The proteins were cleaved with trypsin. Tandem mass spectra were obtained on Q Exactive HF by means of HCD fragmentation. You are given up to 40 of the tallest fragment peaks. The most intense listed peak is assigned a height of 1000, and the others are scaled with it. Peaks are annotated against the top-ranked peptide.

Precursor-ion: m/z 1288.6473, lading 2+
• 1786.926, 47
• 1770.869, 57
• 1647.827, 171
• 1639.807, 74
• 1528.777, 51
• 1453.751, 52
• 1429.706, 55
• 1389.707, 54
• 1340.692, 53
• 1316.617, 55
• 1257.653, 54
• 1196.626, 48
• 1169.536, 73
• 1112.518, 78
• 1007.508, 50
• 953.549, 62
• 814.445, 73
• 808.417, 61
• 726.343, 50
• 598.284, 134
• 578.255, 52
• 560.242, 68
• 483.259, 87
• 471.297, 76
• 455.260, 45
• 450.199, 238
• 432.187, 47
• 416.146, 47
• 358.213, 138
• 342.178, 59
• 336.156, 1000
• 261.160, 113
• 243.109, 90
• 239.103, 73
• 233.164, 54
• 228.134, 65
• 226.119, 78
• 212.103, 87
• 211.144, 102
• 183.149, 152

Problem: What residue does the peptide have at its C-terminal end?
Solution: Tyrosine (Y).

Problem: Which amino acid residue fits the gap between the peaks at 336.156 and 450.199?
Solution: Gap: 114.043 | Match: asparagine (N) | Residue mass: 114.043

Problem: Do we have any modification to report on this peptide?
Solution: No, none to report.

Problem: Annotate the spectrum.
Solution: y2+ (239.10) | y3+ (336.16) | y4+ (450.20) | y5+ (578.26) | b2+ (261.16) | b3+ (358.21) | b4+ (471.30) | b9+ (953.55) | b12+ (1196.63) | b14+ (1340.69) | b15+ (1453.75) | b18+ (1786.93) | y4-H2O+ (432.19) | a2+ (233.16) | internal PI-CO (183.15) | internal PI (211.14) | internal NP (212.10) | internal PQ (226.12) | internal VQ (228.13) | internal QN (243.11) | internal VQN (342.18) | internal LVQN (455.26) | internal PQSAV (483.26) | internal PQSAVD (598.28)

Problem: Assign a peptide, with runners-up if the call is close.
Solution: LFPIPQSAVDGASGIEGFLVQNPGY
Est. probability: 0.90

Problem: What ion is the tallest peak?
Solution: m/z 336.156 represents y3+, namely the last 3 residues (PGY), charge 1+.

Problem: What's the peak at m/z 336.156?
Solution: The peak at m/z 336.156 is y3+: the last 3 residues (PGY), charge 1+.

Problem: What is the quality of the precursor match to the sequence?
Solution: Error -6.1 ppm vs. calculated m/z 1288.6552.